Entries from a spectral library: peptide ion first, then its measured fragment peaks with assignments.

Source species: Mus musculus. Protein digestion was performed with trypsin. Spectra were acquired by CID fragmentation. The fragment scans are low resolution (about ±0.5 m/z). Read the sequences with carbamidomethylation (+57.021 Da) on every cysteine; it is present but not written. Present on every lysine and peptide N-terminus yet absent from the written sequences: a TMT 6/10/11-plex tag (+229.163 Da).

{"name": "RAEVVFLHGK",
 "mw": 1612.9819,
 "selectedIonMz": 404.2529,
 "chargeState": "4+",
 "masses": [522.84,433.19,466.29,394.67,285.64,378.24,434.15,385.52,432.49,419.62,376.19,508.92,486.03,570.27,392.81,413.51,486.96,399.71,380.01,465.34,395.75,293.72,230.14,931.26,398.20,386.98,481.37,514.65,452.29,383.33,487.67,569.02,474.84,415.45,343.21,932.28,521.89],
 "heights": [100,49,31,30,24,8,7,7,6,6,5,5,5,4,4,4,4,4,3,3,3,3,3,3,2,2,2,2,2,2,2,1,1,1,1,1,1],
 "ion": ["b7++","y2","b6++","b8+++","y3++","","y2 isotope","","","","y1","","","y3","b5++","","","","","y6++","","b3++","","","","","","","","","","","","","","",""]}
Match confidence: very strong